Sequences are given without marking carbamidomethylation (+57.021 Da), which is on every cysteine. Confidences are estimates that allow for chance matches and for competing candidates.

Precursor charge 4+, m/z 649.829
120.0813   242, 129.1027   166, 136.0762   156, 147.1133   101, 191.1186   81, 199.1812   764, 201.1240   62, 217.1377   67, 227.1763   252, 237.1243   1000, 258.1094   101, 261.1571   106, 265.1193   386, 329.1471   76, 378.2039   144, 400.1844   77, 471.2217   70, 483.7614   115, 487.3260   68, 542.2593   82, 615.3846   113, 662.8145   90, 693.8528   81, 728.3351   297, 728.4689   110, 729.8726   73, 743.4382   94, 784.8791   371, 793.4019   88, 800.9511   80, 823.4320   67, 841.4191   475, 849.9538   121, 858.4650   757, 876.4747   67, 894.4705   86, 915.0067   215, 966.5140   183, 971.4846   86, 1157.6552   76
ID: AADAAAAIGEGLQAFCIPGSVADHRK
How sure: 90%
Theoretical neutral mass: 2595.2864 Da; Matched intensity: 19%; Bonds covered: 10 of 25; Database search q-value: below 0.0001; Residues the ladder does not order: A1-D3, G9-L12, Q13-A14, F15-I17, P18-R25
Peak annotations:
147.1133: y1
966.5140: y9
483.7614: y9^2
693.8528: y12^2
793.4019: y14^2
971.4846: y18^2
258.1094: b3
329.1471: b4
400.1844: b5
471.2217: b6
542.2593: b7
129.1027: y1-H2O
120.0813: imm F

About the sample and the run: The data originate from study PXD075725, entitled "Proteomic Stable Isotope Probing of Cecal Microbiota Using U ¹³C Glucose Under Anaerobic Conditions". Conditions of this sample: organism: mouse cecal microbiota; treatment: 100% U-13C glucose labelling; medium: deoxygenated M9 medium with 0.3 g/L sodium thioglycolate; setting: anaerobic incubation. Proteolytic enzyme: trypsin. Spectra were recorded on Orbitrap Fusion Lumos using HCD fragmentation.